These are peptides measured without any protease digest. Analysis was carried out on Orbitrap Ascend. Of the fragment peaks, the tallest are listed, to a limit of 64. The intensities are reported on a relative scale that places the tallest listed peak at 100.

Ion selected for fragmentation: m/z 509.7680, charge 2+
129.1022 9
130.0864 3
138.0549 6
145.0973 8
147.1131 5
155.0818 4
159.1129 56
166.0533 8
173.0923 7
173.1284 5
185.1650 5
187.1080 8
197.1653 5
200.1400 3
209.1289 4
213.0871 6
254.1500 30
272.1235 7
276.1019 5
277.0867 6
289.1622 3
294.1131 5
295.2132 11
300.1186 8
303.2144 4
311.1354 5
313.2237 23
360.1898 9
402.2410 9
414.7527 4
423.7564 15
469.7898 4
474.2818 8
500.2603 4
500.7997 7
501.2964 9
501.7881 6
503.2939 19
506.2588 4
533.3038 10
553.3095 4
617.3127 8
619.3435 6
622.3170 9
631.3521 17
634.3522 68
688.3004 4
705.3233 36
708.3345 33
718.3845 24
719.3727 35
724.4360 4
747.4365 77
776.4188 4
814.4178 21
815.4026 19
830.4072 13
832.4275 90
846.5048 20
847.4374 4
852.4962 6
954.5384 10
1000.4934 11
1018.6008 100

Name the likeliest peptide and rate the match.
SVNSQTLNR
Certainty: 0.99

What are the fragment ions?
ion	m/z
a2	159.1129
b2	187.1080
y2	289.1622
y4	503.2939
y5	631.3521
y6	718.3845
y7-H2O	814.4178
y7-NH3	815.4026
y7	832.4275

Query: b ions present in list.
b2.